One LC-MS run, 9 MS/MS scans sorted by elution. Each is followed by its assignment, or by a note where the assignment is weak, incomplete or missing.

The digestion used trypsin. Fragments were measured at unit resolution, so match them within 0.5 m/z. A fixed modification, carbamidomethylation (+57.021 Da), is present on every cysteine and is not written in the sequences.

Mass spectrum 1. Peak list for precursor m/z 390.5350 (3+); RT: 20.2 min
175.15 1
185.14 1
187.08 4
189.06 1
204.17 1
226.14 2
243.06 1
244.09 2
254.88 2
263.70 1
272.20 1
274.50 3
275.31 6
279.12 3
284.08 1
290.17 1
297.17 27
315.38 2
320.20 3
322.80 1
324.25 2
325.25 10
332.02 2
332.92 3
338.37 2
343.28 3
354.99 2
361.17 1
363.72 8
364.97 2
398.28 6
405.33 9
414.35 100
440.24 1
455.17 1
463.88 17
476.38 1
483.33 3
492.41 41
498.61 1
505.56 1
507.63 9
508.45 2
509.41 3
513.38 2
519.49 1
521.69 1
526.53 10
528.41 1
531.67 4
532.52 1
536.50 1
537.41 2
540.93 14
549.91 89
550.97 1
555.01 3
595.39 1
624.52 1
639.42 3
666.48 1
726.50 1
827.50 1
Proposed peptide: AN(deam)GVTSIQGHGK (0.99)
What each peak is: 187.08 is b2; 226.14 is b3-H2O; 244.09 is b3; 320.20 is y6^2+; 325.25 is b4-H2O; 343.28 is b4; 363.72 is y7^2+; 398.28 is y4; 405.33 is y8-H2O^2+; 414.35 is y8^2+; 463.88 is y9^2+; 492.41 is y10^2+; 509.41 is y5-NH3; 513.38 is b6-H2O; 526.53 is y5; 540.93 is y11-H2O^2+; 549.91 is y11^2+; 639.42 is y6

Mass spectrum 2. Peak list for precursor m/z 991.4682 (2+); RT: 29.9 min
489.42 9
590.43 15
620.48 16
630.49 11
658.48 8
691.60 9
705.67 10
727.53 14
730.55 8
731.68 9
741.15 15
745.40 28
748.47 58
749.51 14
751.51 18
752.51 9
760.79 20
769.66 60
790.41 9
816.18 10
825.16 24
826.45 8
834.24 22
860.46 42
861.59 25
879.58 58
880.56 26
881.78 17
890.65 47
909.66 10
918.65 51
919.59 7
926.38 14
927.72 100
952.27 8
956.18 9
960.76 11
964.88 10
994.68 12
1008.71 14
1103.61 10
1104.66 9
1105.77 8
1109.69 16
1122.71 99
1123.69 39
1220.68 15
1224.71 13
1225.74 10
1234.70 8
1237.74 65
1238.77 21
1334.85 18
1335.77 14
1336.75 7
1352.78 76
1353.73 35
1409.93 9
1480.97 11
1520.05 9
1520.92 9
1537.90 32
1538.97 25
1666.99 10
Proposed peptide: MALEGKDDNEM(ox)GTTAVK(fo)K (0.35); alternatively MALEGKDDNEM(ox)GT(fo)TAVKK (0.25); alternatively MALEGKDDNEM(ox)GTT(fo)AVKK (0.25)
What each peak is (first sequence): 630.49 is b6; 658.48 is y6-NH3; 727.53 is b7-H2O; 741.15 is y13^2+; 745.40 is b7; 769.66 is y14^2+; 834.24 is y15^2+; 860.46 is b8; 879.58 is y8; 880.56 is y8 isotope; 890.65 is y16^2+; 918.65 is b17^2+; 926.38 is y17^2+; 1008.71 is y9; 1103.61 is b10; 1122.71 is y10; 1123.69 is y10 isotope; 1220.68 is y11-NH3; 1237.74 is y11; 1238.77 is y11 isotope; 1352.78 is y12; 1353.73 is y12 isotope; 1480.97 is y13; 1537.90 is y14; 1538.97 is y14 isotope; 1666.99 is y15

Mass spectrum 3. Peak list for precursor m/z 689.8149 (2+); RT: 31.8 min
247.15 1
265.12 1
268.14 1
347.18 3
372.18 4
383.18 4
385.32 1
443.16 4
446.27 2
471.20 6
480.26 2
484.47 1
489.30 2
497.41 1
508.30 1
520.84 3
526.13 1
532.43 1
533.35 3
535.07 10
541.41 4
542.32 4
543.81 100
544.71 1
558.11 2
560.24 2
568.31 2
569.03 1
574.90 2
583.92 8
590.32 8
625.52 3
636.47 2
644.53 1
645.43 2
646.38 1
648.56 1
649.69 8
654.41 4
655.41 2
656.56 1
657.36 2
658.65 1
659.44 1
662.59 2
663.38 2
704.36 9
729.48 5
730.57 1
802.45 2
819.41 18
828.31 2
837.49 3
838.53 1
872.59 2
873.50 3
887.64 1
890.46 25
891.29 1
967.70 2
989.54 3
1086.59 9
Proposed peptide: EYPVADNGSVS(fo)GR (0.85)
What each peak is: 347.18 is y3; 372.18 is b3-H2O; 446.27 is y4; 471.20 is b4-H2O; 489.30 is b4; 533.35 is y5; 535.07 is y11-H2O^2+; 543.81 is y11^2+; 560.24 is b5; 590.32 is y6; 625.52 is y12^2+; 704.36 is y7; 819.41 is y8; 873.50 is y9-NH3; 890.46 is y9; 891.29 is y9 isotope; 989.54 is y10; 1086.59 is y11

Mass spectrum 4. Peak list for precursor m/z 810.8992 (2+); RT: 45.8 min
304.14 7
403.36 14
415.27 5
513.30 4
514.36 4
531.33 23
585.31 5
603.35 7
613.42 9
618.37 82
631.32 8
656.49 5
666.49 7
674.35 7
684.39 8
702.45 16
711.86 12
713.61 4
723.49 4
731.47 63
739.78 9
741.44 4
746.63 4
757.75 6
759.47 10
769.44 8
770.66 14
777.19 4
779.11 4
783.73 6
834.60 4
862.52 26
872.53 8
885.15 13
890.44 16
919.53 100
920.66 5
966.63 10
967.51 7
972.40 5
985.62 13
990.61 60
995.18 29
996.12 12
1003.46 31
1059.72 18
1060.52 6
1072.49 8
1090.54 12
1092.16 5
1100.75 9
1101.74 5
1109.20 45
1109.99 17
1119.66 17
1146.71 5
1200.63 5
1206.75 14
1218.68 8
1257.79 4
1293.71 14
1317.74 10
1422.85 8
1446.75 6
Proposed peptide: unidentified

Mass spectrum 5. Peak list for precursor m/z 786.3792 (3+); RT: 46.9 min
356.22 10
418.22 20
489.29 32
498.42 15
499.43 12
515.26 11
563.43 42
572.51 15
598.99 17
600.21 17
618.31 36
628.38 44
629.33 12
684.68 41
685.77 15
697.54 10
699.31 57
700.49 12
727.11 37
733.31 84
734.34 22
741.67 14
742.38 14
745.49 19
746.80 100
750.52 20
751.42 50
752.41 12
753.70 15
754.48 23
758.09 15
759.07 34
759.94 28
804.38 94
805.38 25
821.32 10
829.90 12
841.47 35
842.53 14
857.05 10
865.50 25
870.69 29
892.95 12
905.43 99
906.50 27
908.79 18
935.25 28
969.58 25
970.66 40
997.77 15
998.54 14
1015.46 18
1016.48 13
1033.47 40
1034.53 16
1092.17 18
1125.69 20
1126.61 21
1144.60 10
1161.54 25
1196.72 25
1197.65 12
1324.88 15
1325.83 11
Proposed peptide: KADEALAAAQK(fo)AQQTADEANER (0.90)
What each peak is: 418.22 is y3; 489.29 is y4; 515.26 is b5; 563.43 is b11^2+; 598.99 is b12^2+; 618.31 is y5; 628.38 is b6; 629.33 is b6 isotope; 699.31 is b7; 700.49 is b7 isotope; 727.11 is b14^2+; 733.31 is y6; 734.34 is y6 isotope; 759.07 is y13^2+; 804.38 is y7; 805.38 is y7 isotope; 829.90 is y15^2+; 841.47 is b9; 842.53 is b9 isotope; 865.50 is y16^2+; 870.69 is b17^2+; 905.43 is y8; 906.50 is y8 isotope; 935.25 is b18^2+; 969.58 is b10; 970.66 is b19^2+; 1015.46 is y9-H2O; 1033.47 is y9; 1034.53 is y9 isotope; 1092.17 is b21^2+; 1125.69 is b11; 1161.54 is y10; 1196.72 is b12; 1197.65 is b12 isotope

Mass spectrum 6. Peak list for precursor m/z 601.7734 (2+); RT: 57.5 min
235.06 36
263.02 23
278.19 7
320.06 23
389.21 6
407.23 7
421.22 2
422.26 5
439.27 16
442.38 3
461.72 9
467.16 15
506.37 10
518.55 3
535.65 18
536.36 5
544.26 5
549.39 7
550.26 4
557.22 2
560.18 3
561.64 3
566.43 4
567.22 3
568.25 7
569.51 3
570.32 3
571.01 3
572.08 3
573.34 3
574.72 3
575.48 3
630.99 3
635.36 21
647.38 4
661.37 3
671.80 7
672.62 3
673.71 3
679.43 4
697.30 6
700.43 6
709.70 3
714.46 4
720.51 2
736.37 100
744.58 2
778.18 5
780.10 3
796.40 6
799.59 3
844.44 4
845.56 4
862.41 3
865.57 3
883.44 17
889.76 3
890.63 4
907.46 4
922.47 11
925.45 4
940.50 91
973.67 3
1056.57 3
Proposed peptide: unidentified

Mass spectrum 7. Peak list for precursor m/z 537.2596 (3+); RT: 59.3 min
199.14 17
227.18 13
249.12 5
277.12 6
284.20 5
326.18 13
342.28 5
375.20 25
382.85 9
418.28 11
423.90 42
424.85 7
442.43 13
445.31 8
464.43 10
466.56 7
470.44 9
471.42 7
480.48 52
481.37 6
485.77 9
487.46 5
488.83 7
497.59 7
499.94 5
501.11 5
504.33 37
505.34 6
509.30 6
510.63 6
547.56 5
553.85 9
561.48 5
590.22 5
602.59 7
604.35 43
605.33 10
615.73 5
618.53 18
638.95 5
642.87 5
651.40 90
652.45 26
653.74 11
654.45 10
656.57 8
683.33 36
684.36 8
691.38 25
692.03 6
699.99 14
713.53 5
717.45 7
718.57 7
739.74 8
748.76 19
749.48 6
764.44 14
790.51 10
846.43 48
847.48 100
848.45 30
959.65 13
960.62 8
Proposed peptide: HEPTFAYLFEAER (0.99)
What each peak is: 249.12 is b2-H2O; 326.18 is y5^2+; 342.28 is b6^2+; 375.20 is y3; 382.85 is y6^2+; 423.90 is b7^2+; 464.43 is y7^2+; 480.48 is b8^2+; 499.94 is y8^2+; 504.33 is y4; 505.34 is y4 isotope; 553.85 is b9^2+; 618.53 is b10^2+; 651.40 is y5; 652.45 is y5 isotope; 653.74 is b11^2+; 683.33 is b6; 684.36 is b6 isotope; 718.57 is b12^2+; 764.44 is y6; 846.43 is b7; 959.65 is b8; 960.62 is b8 isotope

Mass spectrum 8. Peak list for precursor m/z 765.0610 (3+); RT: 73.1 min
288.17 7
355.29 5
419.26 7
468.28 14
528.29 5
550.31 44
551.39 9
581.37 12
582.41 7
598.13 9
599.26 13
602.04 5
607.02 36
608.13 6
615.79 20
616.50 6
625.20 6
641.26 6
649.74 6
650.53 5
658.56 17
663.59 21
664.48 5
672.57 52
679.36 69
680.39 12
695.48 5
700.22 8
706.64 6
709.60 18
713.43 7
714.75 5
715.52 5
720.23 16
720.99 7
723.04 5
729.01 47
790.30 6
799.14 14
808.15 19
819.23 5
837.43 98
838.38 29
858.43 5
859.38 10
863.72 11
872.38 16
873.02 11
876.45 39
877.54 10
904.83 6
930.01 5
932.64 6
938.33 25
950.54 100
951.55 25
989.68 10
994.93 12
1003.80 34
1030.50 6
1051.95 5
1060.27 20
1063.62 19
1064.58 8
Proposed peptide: not identified

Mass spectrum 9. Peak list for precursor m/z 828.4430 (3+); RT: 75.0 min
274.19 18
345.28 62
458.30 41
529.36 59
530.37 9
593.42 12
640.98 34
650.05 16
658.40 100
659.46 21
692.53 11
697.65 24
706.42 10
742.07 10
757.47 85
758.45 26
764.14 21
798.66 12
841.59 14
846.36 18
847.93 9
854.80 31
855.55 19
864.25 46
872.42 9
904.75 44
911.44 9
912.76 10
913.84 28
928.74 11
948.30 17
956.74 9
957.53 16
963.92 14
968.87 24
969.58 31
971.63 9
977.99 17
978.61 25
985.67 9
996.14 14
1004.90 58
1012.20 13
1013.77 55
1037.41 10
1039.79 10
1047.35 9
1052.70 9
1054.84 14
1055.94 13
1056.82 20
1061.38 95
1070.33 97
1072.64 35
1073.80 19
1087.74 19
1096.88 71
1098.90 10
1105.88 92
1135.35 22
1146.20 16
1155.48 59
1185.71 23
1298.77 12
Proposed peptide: TIDSGFNHITVLLDEAVEALAVR (0.99)
What each peak is: 274.19 is y2; 345.28 is y3; 458.30 is y4; 529.36 is y5; 530.37 is y5 isotope; 593.42 is y11^2+ or b11^2+; 640.98 is b12-H2O^2+ or y12-H2O^2+; 650.05 is y12^2+ or b12^2+; 658.40 is y6; 659.46 is y6 isotope; 697.65 is b13-H2O^2+; 706.42 is b13^2+; 757.47 is y7; 758.45 is y7 isotope; 764.14 is b14^2+; 864.25 is b16^2+; 872.42 is b8; 913.84 is b17^2+; 957.53 is y9; 977.99 is b18^2+; 1013.77 is b19^2+; 1070.33 is b20^2+; 1072.64 is y10; 1073.80 is y10 isotope; 1105.88 is b21^2+; 1135.35 is y21^2+; 1146.20 is b22-H2O^2+; 1155.48 is b22^2+; 1185.71 is y11 or b11; 1298.77 is y12 or b12